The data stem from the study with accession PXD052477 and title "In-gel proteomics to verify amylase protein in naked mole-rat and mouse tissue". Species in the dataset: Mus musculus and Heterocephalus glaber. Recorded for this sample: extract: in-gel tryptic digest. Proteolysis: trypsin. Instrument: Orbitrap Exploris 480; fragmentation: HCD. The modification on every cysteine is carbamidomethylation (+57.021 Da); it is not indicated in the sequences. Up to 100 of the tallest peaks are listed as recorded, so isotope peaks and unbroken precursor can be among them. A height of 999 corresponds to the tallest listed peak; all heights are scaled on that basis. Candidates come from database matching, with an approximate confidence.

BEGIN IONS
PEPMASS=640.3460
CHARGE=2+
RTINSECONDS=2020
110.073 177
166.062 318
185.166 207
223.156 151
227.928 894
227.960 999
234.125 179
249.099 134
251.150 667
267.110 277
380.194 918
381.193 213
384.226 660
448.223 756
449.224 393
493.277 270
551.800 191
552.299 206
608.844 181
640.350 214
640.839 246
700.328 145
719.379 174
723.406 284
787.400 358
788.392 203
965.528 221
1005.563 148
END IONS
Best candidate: IHELPEIPGM[+15.9949]K [90%]
Elemental formula: C57H94N14O17S
Calculated mass: 1278.6642 Da
Precursor mass error: +10.3 ppm
From protein: NAD(P)(+)--arginine ADP-ribosyltransferase (ART3, A0A0P6J770)
Protein positions: 296-306
Organism: Heterocephalus glaber
Residues whose order the peaks leave open: I1-H2, P5-E6, P8-K11
Assigned peaks: 448.223 y4, 787.400 y7, 251.150 b2, 380.194 b3, 493.277 b4, 719.379 b6, 384.226 y4-64, 723.406 y7-64, 965.528 y9-64, 223.156 a2, 110.073 immonium H, 381.193 b3 isotope, 449.224 y4 isotope